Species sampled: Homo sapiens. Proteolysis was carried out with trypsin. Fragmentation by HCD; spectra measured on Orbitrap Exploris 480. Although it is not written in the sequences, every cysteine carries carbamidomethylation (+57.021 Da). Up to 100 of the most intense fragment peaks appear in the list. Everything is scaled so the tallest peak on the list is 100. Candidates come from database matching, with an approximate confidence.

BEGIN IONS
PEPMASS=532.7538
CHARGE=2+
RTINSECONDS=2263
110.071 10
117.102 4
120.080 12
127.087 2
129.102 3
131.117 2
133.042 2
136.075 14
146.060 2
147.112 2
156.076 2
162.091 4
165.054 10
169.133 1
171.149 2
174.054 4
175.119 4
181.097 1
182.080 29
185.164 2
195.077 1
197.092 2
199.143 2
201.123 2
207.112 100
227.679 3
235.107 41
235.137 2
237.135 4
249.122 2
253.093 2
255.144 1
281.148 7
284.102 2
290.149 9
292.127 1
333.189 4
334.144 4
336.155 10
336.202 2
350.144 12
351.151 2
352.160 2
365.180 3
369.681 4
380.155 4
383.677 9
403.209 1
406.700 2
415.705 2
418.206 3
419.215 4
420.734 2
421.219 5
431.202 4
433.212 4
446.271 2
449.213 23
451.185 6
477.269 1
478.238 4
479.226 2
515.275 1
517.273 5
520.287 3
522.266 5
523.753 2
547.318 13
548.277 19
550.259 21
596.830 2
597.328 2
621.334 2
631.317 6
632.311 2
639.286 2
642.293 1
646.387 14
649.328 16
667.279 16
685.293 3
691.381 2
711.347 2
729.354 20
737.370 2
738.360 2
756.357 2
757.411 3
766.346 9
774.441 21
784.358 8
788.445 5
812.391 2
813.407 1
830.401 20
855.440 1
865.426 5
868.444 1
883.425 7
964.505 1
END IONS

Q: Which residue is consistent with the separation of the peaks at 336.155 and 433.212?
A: The observed gap, 97.057, agrees with the residue mass of proline (P), 97.053.

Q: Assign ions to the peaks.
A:
182.080	y1 +Y
281.148	y2 +V
517.273	y4 +HV
632.311	y5 +D
729.354	y6 +P
365.180	y6^2
830.401	y7 +T
415.705	y7^2
235.107	b2 +SF
336.155	b3 +T
433.212	b4 +P
685.293	b6 +DH
784.358	b7 +V
883.425	b8 +V
711.347	y6-18
812.391	y7-18
406.700	y7-18^2
667.279	b6-18
334.144	b6-18^2
766.346	b7-18
383.677	b7-18^2
865.426	b8-18
207.112	a2
523.753	precursor-18^2
171.149	int. VV-28
199.143	int. VV
237.135	int. HV
249.122	int. FT
253.093	int. DH
336.202	int. HVV
350.144	int. PDH
352.160	int. DHV
449.213	int. PDHV
548.277	int. PDHVV
110.071	immonium H
120.080	immonium F
136.075	immonium Y

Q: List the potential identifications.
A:
- SFTPDHVVY (99%)

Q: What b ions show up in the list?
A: b2, b3, b4, b6, b7 and b8.